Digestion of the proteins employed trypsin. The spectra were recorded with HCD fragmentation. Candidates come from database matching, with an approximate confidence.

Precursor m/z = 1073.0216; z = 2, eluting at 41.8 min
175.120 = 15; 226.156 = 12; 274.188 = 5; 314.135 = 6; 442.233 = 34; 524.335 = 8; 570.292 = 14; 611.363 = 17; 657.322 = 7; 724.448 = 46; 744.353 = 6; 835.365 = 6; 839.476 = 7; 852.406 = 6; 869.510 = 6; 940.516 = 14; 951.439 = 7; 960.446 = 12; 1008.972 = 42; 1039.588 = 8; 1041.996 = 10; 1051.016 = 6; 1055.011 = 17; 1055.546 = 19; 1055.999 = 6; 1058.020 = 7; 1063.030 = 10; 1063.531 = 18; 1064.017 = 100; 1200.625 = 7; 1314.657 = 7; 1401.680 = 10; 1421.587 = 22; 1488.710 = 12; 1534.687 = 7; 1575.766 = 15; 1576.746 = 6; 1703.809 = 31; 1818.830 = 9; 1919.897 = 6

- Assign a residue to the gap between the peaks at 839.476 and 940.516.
  Taking the difference yields 101.040, in agreement with threonine (T), residue mass 101.048.

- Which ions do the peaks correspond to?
    1064.02 precursor-H2O^2
  724.45 y6
  1008.97 y19^2
  442.23 b4
  1703.81 y16
  1421.59 b14
  611.36 y5
  175.12 y1
  570.29 b6
  940.52 y8
  960.45 y18^2
  1488.71 y13
  226.16 b2
  1401.68 y12
  1818.83 y17
  524.34 y4
  1039.59 y9
  1534.69 b15
  951.44 y18-H2O^2
  839.48 y7
  1314.66 y11
  657.32 b7
  1919.90 y18
  744.35 b8
  314.14 internal-PTD
  852.41 y16^2
  274.19 y2

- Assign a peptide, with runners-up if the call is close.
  {"KPTDGASSSN(deam)C(cam)VTDISHLVR": "almost certain"}

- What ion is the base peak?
  The signal at m/z 1064.017 is annotated precursor-H2O^2: the whole peptide after loss of water.

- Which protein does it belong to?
  Nuclear autoantigenic sperm protein (NASP, P49321), residues 698 to 717.

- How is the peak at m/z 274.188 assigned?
  The m/z 274.188 peak is y2, meaning the last 2 residues (VR), charge 1+.

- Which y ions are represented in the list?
  y1, y2, y4, y5, y6, y7, y8, y9, y11, y12, y13, y16, y17, y18 and y19.